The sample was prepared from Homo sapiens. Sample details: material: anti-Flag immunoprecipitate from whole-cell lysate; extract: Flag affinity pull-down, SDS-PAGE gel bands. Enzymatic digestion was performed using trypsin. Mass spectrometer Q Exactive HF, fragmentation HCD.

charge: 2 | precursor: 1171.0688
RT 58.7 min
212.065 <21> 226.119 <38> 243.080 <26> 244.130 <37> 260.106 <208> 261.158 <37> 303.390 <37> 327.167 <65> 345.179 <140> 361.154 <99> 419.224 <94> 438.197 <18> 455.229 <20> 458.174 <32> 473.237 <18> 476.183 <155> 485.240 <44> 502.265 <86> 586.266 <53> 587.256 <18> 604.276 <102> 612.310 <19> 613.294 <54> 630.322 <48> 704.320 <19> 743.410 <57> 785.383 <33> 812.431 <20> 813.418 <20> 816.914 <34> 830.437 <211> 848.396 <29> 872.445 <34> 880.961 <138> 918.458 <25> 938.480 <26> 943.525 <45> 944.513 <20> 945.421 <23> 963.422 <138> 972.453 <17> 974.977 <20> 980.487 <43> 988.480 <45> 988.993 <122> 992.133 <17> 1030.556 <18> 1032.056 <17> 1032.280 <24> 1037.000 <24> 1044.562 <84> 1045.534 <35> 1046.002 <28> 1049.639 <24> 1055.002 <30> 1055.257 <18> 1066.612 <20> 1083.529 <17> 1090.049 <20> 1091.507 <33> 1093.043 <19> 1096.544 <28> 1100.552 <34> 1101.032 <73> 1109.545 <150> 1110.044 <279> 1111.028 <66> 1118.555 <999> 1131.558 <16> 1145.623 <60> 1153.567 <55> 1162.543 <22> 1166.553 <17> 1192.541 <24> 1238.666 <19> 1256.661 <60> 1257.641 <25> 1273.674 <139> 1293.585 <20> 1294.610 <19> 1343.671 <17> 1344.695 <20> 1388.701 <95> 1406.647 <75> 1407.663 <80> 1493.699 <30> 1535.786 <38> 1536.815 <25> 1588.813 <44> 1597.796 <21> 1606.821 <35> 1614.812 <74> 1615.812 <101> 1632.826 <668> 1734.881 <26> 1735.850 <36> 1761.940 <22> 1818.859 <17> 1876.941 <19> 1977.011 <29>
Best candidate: MQTDKPFDQTTISLQMGTNKG
Probability: 0.99
Mods: none
Calculated mass: 2340.1090 Da
Mass error: +6.0 ppm
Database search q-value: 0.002
From protein: Calponin-3 (CNN3, Q15417)
Protein positions: 193-213
Measured neutral mass: 2340.123 Da
Cleavage: one end was not made by the enzyme
Fragment ions: 419.224 y4, 260.106 b2, 361.154 b3, 476.183 b4, 604.276 b5, 848.396 b7, 963.422 b8, 1192.541 b10, 1293.585 b11, 1406.647 b12, 1493.699 b13, 1096.544 y20-H2O++, 243.080 b2-NH3, 458.174 b4-H2O, 586.266 b5-H2O, 587.256 b5-NH3, 945.421 b8-H2O, 1162.543 precursor-NH3++